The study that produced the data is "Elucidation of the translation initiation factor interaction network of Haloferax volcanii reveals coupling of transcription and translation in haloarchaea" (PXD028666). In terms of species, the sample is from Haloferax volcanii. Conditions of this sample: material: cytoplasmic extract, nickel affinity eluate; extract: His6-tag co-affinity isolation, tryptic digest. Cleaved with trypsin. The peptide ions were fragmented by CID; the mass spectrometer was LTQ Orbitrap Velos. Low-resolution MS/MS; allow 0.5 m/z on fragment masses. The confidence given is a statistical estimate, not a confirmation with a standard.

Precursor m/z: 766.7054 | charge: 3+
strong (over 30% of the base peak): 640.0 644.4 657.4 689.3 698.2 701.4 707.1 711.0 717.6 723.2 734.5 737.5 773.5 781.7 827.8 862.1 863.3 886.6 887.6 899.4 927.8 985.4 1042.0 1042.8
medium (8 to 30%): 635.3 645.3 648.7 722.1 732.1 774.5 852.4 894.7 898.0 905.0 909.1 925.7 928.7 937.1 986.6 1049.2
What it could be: no confident match